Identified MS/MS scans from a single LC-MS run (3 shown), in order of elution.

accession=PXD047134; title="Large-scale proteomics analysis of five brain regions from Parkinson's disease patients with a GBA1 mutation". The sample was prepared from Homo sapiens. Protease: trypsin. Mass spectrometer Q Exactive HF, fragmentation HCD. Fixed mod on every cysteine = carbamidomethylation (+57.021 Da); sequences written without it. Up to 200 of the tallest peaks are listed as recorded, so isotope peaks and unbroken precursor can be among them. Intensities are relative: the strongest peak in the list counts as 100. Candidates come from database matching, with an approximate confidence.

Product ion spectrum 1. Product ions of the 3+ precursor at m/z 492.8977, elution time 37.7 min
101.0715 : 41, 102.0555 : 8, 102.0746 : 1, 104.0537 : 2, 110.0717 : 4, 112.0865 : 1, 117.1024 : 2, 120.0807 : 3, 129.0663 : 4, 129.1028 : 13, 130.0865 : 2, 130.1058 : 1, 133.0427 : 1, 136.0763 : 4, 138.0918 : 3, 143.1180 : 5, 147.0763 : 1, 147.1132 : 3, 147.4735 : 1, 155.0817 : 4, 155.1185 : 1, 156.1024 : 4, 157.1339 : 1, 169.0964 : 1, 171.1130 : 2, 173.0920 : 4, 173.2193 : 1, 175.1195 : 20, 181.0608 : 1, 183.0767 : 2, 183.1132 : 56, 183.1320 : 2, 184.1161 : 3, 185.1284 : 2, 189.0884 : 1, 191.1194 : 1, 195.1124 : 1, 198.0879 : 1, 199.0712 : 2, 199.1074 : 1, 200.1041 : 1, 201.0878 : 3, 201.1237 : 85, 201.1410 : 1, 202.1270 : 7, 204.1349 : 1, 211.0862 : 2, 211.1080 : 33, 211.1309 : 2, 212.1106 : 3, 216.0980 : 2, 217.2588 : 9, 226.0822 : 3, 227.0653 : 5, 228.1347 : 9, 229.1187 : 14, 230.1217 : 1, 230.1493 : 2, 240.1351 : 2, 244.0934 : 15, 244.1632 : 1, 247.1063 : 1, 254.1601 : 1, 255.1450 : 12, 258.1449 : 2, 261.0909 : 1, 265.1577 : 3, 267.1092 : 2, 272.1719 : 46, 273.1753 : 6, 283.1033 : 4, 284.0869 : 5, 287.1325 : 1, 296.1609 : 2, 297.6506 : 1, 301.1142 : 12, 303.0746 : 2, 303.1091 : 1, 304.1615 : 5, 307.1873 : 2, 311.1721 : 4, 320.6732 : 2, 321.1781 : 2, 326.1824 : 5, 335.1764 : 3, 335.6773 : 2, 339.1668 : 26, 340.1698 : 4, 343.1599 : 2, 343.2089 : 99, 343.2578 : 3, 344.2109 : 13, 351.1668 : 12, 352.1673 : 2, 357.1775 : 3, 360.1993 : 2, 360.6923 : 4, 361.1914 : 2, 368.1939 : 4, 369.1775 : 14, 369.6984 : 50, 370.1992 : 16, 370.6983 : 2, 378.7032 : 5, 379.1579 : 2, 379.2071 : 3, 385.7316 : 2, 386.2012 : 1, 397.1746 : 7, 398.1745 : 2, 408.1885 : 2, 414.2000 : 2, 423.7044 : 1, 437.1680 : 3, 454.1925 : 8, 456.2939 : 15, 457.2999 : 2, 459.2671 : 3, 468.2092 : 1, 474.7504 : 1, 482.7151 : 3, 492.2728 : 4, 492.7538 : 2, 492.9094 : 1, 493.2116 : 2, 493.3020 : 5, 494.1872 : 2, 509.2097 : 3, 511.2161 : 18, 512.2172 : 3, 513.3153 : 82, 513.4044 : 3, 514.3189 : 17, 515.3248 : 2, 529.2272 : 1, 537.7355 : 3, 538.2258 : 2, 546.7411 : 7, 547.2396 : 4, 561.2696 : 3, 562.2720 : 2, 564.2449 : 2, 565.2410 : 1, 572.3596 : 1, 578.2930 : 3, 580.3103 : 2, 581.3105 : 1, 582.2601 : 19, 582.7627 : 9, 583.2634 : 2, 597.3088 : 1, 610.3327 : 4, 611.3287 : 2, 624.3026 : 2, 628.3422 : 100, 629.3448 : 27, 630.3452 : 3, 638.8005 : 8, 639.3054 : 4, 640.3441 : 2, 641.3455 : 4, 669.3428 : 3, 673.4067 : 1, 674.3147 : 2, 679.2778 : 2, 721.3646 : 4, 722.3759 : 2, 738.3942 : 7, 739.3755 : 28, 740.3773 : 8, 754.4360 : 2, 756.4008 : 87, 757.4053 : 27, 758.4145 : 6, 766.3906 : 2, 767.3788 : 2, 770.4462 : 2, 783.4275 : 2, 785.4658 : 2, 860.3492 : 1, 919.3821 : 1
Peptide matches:
1. EALAQREDMEER (probable)
Error: +2.6 ppm | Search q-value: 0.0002 | Precursor neutral mass: 1475.671 Da
Marked peaks: 101.0715 = imm. Q, 102.0555 = a1+, 102.0746 = imm. Q isotope, 104.0537 = imm. M, 112.0865 = imm. R-NH3, 173.0920 = a2+, 175.1195 = y1+, 183.0767 = b2-H2O+, 201.0878 = b2+, 287.1325 = y2-NH3+, 296.1609 = b3-H2O+, 304.1615 = y2+, 326.1824 = b6-H2O++, 482.7151 = y7++, 537.7355 = y8-H2O++, 538.2258 = y8-NH3++, 546.7411 = y8++, 547.2396 = y8++ isotope, 564.2449 = y4+, 582.2601 = y9++, 582.7627 = y9++ isotope, 583.2634 = y9++ 2nd isotope, 638.8005 = y10++, 639.3054 = y10++ isotope, 674.3147 = y11++, 679.2778 = y5+

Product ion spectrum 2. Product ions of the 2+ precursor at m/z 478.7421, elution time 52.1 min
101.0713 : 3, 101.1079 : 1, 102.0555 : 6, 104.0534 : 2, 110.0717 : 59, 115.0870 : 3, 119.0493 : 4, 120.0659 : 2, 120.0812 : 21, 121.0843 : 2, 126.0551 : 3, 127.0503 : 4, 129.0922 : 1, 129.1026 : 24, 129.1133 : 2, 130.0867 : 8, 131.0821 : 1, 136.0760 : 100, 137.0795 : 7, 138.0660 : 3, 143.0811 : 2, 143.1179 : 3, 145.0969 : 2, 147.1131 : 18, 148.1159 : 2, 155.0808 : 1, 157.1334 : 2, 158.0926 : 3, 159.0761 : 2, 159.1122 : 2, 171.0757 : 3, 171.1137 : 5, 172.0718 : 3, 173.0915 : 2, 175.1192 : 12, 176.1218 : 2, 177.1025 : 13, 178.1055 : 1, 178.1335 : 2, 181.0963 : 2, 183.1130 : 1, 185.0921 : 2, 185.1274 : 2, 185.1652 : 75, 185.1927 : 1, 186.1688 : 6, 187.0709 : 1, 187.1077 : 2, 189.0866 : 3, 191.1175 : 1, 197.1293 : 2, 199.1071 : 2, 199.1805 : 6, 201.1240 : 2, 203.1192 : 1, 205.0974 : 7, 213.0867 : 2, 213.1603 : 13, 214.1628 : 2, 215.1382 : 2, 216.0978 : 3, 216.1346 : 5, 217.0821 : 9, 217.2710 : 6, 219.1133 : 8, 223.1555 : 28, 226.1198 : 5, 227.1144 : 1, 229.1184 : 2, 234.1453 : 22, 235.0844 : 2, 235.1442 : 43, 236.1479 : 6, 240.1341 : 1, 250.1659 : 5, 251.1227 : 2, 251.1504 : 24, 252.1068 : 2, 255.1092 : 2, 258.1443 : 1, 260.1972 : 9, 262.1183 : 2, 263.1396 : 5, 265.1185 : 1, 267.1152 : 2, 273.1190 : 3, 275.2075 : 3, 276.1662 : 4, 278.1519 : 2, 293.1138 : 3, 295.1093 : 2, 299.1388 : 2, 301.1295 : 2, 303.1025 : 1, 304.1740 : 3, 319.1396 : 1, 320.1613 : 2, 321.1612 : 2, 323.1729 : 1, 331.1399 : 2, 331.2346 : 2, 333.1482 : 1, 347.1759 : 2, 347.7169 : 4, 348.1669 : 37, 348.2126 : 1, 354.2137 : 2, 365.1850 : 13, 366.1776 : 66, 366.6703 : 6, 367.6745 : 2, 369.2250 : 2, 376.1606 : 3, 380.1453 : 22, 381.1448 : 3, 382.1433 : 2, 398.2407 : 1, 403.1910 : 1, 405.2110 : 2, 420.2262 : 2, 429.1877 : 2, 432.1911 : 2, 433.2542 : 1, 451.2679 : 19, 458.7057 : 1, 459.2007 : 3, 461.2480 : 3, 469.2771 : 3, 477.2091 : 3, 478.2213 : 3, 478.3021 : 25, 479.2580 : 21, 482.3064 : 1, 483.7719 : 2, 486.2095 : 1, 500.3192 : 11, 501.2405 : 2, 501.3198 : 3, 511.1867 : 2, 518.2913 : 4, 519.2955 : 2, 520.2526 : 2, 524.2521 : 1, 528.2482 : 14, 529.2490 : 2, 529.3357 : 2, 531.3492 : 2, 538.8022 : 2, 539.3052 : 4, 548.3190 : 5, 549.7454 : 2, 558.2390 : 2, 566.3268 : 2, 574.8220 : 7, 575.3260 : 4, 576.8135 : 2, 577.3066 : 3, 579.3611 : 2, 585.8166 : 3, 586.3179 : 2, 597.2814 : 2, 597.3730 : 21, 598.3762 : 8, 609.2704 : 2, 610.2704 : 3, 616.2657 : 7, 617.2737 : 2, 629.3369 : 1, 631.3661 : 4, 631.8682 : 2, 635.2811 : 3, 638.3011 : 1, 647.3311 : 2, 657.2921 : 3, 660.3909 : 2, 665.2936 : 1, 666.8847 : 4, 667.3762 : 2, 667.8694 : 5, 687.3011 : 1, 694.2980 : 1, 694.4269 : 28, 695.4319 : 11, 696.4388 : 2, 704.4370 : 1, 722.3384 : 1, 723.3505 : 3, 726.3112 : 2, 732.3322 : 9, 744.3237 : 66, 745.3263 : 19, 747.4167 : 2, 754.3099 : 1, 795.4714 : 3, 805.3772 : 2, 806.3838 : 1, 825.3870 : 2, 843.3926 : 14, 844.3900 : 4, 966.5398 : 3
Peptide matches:
1. LVSEYMSK (secure)
Error: +1.2 ppm | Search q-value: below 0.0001 | Precursor neutral mass: 955.470 Da
Marked peaks: 101.1079 = imm. K, 102.0555 = imm. E, 104.0534 = imm. M, 129.1026 = y1-H2O+, 130.0867 = y1-NH3+, 136.0760 = imm. Y, 137.0795 = imm. Y isotope, 147.1131 = y1+, 148.1159 = y1+ isotope, 185.1652 = a2+, 186.1688 = a2+ isotope, 213.1603 = b2+, 214.1628 = b2+ isotope, 216.1346 = y2-H2O+, 234.1453 = y2+, 347.1759 = y3-H2O+, 365.1850 = y3+, 380.1453 = internal SEY, 381.1448 = internal SEY isotope, 382.1433 = internal YMS, 511.1867 = internal SEYM, 528.2482 = y4+, 529.2490 = y4+ isotope, 657.2921 = y5+, 726.3112 = y6-H2O+, 744.3237 = y6+, 745.3263 = y6+ isotope, 825.3870 = y7-H2O+, 843.3926 = y7+, 844.3900 = y7+ isotope
Another precursor seems to contribute: YVGFGNTPPPQKK/3 at m/z 478.26, with 263.1396 = b2+, 275.2075 = y2+, 320.1613 = b3+, 500.3192 = y4+, 524.2521 = b5+, 597.3730 = y5+, 694.4269 = y6+, 795.4714 = y7+, 966.5398 = y9+

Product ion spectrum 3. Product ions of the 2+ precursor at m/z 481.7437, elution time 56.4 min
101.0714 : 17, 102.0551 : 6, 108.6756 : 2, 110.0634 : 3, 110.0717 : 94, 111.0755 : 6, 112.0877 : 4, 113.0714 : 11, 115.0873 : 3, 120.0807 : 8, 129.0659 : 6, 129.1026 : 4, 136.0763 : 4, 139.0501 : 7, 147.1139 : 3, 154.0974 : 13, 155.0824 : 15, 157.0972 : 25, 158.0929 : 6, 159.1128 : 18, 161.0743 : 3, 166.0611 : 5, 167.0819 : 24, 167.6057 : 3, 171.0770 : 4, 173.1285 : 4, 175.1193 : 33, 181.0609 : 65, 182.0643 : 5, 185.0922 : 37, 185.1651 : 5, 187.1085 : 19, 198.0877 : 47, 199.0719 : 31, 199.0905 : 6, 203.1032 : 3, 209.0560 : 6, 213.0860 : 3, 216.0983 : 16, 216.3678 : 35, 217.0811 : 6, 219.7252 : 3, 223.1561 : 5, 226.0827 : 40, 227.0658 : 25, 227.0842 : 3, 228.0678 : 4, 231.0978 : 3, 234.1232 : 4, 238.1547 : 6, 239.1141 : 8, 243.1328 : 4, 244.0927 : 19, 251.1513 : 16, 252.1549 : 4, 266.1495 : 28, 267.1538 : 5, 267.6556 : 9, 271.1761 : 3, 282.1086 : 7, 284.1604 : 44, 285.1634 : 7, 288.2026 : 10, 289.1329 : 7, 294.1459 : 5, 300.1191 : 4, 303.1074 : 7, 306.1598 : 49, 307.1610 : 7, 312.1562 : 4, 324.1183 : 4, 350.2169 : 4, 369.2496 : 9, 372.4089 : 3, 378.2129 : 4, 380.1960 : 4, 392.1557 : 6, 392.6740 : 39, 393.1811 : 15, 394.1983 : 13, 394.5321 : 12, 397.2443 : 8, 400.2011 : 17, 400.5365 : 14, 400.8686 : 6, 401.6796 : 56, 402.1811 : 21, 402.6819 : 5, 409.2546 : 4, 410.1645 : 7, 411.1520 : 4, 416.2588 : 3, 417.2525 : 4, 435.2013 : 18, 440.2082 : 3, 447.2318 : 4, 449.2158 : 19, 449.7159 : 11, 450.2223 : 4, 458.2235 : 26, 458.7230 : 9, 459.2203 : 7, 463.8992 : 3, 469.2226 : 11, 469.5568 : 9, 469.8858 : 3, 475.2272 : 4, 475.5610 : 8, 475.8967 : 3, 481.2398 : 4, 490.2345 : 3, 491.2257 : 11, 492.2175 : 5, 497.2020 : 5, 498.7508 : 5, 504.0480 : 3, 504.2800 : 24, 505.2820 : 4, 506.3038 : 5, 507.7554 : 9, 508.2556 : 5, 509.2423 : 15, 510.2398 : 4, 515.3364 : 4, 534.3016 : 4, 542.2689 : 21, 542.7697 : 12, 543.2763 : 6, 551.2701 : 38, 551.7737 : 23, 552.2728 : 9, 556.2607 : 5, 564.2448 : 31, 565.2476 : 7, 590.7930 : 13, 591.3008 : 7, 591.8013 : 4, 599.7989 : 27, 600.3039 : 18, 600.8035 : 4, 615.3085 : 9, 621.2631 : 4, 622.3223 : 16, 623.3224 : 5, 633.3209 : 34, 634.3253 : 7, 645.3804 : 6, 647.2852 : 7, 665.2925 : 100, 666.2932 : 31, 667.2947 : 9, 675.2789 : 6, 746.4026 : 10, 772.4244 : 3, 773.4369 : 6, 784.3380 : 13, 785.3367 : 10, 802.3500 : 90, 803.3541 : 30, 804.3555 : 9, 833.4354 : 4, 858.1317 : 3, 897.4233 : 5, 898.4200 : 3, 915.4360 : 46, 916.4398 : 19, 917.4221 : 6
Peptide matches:
1. ESIESEIR (probable)
Error: +1.3 ppm | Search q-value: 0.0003 | Precursor neutral mass: 961.473 Da
Marked peaks: 102.0551 = a1+, 112.0877 = imm. R-NH3, 158.0929 = y1-NH3+, 175.1193 = y1+, 199.0719 = b2-H2O+, 217.0811 = b2+, 271.1761 = y2-NH3+, 288.2026 = y2+, 312.1562 = b3-H2O+, 417.2525 = y3+, 504.2800 = y4+, 505.2820 = y4+ isotope, 615.3085 = y5-H2O+, 633.3209 = y5+, 634.3253 = y5+ isotope, 647.2852 = a6+, 675.2789 = b6+, 746.4026 = y6+, 833.4354 = y7+
Another precursor seems to contribute: QDPSVLHTEEMR/3 at m/z 481.23, with 244.0927 = b2+, 306.1598 = y2+, 435.2013 = y3+, 564.2448 = y4+, 665.2925 = y5+, 802.3500 = y6+, 915.4360 = y7+